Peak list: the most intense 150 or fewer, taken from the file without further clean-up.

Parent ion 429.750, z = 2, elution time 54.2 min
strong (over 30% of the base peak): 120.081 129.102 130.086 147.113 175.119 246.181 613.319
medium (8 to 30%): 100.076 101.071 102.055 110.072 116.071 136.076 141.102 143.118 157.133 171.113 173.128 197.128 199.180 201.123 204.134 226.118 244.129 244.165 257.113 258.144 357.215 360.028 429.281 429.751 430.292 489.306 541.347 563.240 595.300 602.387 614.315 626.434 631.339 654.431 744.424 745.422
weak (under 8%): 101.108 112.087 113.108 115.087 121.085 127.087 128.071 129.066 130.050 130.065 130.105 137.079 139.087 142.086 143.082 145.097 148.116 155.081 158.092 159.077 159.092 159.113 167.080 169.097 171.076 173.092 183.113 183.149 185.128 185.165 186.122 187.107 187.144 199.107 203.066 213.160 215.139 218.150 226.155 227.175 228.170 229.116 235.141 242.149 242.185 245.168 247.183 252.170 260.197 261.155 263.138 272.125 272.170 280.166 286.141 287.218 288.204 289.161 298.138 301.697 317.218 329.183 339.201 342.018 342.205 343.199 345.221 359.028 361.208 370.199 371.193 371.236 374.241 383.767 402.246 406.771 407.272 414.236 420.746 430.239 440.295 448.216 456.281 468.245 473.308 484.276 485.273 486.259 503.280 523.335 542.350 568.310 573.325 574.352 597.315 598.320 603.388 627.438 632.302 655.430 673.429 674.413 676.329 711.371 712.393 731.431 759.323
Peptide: [Formyl]-VEIKDVK - 90%
Calculated mass: 857.4858 Da
Explained intensity: 35%
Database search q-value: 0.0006
From protein: Stomatin (Stom, P54116)
Protein positions: 192-198
Protein's organism: Mus musculus
Precursor neutral mass: 857.485 Da
Order taken from the database: none
Peak identities: y1-18 (129.102); y2 (246.181); y1 (147.113); b5 (613.319); y1-17 (130.086); immonium E (102.055); a1 (100.076); y6-18^2 (357.215); b2 (257.113); y5 (602.387); y4 (489.306); precursor^2 (429.751); y3 (361.208); y2-18 (228.170); a3 (342.205); a2 (229.116); b3 (370.199); y3-18 (343.199); b6 (712.393); internal-IKDV (456.281); internal-EIKD (486.259); y5^2 (301.697); precursor-18^2 (420.746); y2 13C (247.183); y5 13C (603.388); y6 (731.431); immonium K (101.108); b1 (128.071); y1 13C (148.116)

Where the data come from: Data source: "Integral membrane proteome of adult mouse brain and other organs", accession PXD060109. Organism: Mus musculus. Sample details: genotype: wild type; material: lung; extract: integral membrane fraction (carbonate-extracted); time: adult. Digest: trypsin.